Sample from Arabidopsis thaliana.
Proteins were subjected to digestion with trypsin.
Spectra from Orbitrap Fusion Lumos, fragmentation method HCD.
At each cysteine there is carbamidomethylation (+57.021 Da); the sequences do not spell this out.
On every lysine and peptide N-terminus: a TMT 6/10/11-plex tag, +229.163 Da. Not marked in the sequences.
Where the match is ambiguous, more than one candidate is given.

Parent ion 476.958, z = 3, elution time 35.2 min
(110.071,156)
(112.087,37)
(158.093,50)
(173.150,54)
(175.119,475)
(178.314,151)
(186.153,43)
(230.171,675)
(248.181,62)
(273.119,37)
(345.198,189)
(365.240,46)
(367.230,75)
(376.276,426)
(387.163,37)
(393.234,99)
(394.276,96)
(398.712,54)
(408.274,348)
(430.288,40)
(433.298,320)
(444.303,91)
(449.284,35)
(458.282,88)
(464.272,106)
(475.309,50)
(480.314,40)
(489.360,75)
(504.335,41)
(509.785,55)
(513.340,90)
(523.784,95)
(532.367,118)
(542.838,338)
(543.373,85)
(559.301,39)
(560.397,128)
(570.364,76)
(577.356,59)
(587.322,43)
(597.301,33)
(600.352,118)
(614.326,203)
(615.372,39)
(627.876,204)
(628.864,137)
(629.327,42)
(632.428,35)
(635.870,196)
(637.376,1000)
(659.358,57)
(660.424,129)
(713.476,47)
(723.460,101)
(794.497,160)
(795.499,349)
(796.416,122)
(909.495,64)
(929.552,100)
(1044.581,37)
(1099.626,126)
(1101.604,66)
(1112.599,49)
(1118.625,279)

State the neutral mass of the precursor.
The expression (m/z − 1.00728) × 3 evaluates to 1427.852 Da.

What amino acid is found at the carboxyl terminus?
That is arginine (R).

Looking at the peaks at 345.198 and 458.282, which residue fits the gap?
Peak-to-peak difference 113.084; matches leucine or isoleucine (L/I), residue mass 113.084.

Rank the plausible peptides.
DLKPLNDR, 0.99

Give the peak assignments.
112.087 immonium R-NH3, 158.093 y1-NH3, 175.119 y1, 230.171 cleaved tag, 273.119 y2-NH3, 345.198 b1, 387.163 y3-NH3, 408.274 b3++, 430.288 a2, 458.282 b2, 504.335 b5-H2O++, 513.340 b5++, 542.838 y7++, 570.364 b6++, 597.301 y5-NH3, 614.326 y5, 627.876 b7++
Likely also present: LSGGDHIHAGTVVGK (4+, m/z 477.28): 376.276 y1, 433.298 y2, 532.367 y3, 659.358 b5, 796.416 b6, 909.495 b7